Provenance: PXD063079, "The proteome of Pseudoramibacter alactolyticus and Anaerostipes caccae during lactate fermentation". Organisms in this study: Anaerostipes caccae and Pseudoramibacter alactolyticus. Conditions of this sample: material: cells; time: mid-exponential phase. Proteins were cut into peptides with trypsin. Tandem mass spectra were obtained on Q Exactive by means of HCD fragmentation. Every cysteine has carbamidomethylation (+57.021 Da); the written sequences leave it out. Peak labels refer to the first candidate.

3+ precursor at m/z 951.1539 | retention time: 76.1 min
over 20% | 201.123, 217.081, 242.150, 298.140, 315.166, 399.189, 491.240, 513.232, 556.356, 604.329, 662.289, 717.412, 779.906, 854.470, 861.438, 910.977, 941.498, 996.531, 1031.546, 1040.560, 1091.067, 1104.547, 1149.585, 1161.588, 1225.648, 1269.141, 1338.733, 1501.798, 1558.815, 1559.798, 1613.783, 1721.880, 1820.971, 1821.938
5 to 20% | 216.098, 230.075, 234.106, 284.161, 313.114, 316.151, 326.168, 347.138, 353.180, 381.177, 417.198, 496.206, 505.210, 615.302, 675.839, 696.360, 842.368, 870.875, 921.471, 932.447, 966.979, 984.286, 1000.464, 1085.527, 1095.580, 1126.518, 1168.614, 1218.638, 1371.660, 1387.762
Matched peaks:
int(TV): 201.123
int(TN): 216.098
b(2): 217.081
int(AGL): 242.150
b(3)-H2O: 298.140
int(VTN): 315.166
b(3): 316.151
int(TNM): 347.138
b(4)-H2O: 399.189
b(4): 417.198
y(4): 491.240
b(5)-H2O: 513.232
y(5): 604.329
b(6): 662.289
y(6): 717.412
y(14)++: 779.906
y(7): 854.470
y(15)++: 861.438
y(16)++: 910.977
y(8): 941.498
y(19)++: 1031.546
y(9): 1040.560
y(20)++: 1095.580
y(10): 1168.614
y(11): 1225.648
y(12): 1338.733
y(13): 1501.798
y(14): 1558.815
y(15): 1721.880
y(16): 1820.971
Assignment: DTVTNMQAGLVYGYIGQVSHIIGQMR, probability 90%
PTMs: none
Molecular formula: C124H199N35O38S2
Precursor error: +8.5 ppm
Backbone bonds with an ion: 18 of 25
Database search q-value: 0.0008
From protein: Type III pantothenate kinase (coaX, E6MGL4)
Residues the ladder does not order: D1-T2, N5-M6, A8-L10, G23-R26